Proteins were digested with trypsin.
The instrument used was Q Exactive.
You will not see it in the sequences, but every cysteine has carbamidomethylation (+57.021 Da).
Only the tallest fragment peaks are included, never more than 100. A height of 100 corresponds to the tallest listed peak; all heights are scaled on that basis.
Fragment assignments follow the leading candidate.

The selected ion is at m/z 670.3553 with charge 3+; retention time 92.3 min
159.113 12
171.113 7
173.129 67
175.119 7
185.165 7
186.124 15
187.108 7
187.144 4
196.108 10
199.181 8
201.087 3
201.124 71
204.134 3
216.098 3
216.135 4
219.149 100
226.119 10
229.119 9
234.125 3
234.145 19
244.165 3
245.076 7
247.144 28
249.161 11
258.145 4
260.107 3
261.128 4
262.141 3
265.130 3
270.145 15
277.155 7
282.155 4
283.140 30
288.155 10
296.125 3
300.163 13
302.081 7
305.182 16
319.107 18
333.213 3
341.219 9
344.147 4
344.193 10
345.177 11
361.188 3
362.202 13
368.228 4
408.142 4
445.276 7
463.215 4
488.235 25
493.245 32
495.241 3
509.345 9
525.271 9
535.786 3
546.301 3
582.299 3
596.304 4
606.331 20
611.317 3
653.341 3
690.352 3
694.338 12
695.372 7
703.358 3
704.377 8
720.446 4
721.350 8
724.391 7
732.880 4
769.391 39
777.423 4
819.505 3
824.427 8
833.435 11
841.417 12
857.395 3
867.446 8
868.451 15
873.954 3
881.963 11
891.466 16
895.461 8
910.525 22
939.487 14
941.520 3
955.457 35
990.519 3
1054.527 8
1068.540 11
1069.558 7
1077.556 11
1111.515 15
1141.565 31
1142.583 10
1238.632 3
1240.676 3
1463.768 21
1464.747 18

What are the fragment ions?
y2-H2O at 216.14 | a2 at 219.15 | y2 at 234.15 | b2 at 247.14 | internal PQG at 283.14 | y3-H2O at 344.19 | y3-NH3 at 345.18 | b3 at 361.19 | y3 at 362.20 | internal EAVY at 463.22 | y4 at 493.25 | internal PQGIE at 525.27 | b10++ at 535.79 | b5 at 546.30 | y10-H2O++ at 582.30 | internal PQGIEA at 596.30 | y5 at 606.33 | y11-NH3++ at 611.32 | y6 at 769.39 | b15++ at 824.43 | y7 at 868.45 | y16++ at 881.96 | y8 at 939.49 | b9 at 941.52 | y9 at 1068.54 | y11 at 1238.63 | b12 at 1240.68 | y13 at 1463.77

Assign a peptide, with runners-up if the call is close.
1. FVNGKPQGIEAVYIMQSK	0.99

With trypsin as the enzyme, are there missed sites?
There are none.

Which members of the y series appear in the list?
y2, y3, y4, y5, y6, y7, y8, y9, y11, y13 and y16.

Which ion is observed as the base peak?
For m/z 219.149, the assignment is a2: the first 2 residues (FV), charge 1+, minus CO.